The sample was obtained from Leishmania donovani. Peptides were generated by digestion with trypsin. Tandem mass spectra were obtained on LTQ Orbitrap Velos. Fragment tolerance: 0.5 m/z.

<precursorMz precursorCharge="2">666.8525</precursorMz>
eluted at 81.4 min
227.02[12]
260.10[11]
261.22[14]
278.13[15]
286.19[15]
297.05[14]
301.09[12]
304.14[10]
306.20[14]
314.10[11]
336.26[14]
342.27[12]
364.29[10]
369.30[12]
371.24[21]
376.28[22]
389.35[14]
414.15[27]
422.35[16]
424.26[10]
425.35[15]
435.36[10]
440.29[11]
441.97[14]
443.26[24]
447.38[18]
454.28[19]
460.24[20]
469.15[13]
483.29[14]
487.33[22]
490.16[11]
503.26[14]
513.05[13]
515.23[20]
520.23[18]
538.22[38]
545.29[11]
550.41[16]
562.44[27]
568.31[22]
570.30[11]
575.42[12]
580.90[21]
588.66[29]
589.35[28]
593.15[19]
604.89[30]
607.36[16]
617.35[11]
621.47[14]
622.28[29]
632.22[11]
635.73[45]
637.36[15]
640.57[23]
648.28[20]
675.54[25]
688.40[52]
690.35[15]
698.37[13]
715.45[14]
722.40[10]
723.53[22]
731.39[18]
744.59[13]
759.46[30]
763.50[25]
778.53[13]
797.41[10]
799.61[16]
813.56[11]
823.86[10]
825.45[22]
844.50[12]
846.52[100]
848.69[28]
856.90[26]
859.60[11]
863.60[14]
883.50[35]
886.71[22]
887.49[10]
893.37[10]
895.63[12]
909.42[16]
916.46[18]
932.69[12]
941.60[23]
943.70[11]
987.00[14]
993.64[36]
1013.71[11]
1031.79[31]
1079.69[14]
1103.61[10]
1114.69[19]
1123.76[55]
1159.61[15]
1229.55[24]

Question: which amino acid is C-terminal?
R = arginine.

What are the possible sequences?
TTHFSAVEATLR
ID confidence: confident, 99%
Lower-ranked matches: none found

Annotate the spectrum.
846.52: y8; 688.40: y6; 993.64: y9; 759.46: y7; 589.35: y5; 443.26: y4-NH3; 487.33: b4; 371.24: y3-H2O or y7-H2O++; 460.24: y4; 389.35: y3; 469.15: b4-H2O

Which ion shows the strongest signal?
That's y8 at m/z 846.52, in other words the last 8 residues (SAVEATLR), charge 1+.

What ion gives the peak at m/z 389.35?
m/z 389.35, ion y3, the last 3 residues (TLR), charge 1+.